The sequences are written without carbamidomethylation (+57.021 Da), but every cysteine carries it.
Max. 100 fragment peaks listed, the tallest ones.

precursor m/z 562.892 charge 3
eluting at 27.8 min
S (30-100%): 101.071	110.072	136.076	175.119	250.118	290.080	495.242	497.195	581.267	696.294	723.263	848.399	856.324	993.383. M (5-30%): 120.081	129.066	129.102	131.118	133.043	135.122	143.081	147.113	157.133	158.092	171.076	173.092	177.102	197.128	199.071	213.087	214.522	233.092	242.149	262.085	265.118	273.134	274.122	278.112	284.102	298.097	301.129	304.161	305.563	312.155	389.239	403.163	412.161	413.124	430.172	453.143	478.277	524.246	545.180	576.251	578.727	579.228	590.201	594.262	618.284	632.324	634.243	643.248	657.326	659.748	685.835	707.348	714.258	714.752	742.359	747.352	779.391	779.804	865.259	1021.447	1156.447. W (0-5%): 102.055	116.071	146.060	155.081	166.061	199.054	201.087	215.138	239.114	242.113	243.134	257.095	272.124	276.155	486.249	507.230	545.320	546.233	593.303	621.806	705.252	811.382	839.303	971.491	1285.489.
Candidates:
1) GAICEYHCDGGYER (confidence 0.99)
Modified residues: only the fixed ones | Backbone bonds with an ion: 11 of 13 | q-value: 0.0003 | Source protein: Sushi repeat-containing protein SRPX2 (Srpx2, Q8R054) | Organism: Mus musculus | Observed mass: 1685.654 Da | Cleavage: one end was not made by the enzyme | Residues whose order the peaks leave open: G1-A2, G11-Y12
Peaks accounted for:
  101.07 a2
  102.06 imm E
  110.07 imm H
  129.07 b2
  133.04 imm C(cam)
  136.08 imm Y
  158.09 y1-NH3
  175.12 y1
  242.15 b3
  262.09 int(CE-CO)
  273.13 int(YH-CO)
  274.12 int(IC)
  278.11 int(GGY)
  290.08 int(CE)
  298.10 int(HC)
  301.13 int(YH)
  304.16 y2
  403.16 int(ICE)
  412.16 int(EYH-H2O)
  413.12 int(HCD)
  430.17 int(EYH)
  453.14 int(CEY)
  497.20 y8^2
  524.25 y4
  578.73 y9^2
  579.23 y9^2+i
  581.27 y5
  590.20 int(CEYH)
  634.24 y10-H2O^2
  643.25 y10^2
  696.29 y6
  714.26 y11-H2O^2
  714.75 y11-NH3^2
  723.26 y11^2
  779.80 y12^2
  839.30 y7-NH3
  856.32 y7
  993.38 y8
  1156.45 y9
  1285.49 y10

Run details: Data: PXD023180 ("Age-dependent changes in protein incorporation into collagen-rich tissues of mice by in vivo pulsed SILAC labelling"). The sample under study is from Mus musculus. Male mice were fed a heavy-lysine SILAC diet for 3-week pulses at different ages (weaning to 7 weeks, with or without a 3-week light chase; 12–15 weeks; 42–45 weeks). The study measured new protein incorporation into cartilage, bone, skin and plasma to follow proteome turnover during skeletal growth and ageing. Experimental condition: treatment: pulsed SILAC heavy lysine diet. Proteins were proteolysed with trypsin. Fragmentation mode: HCD.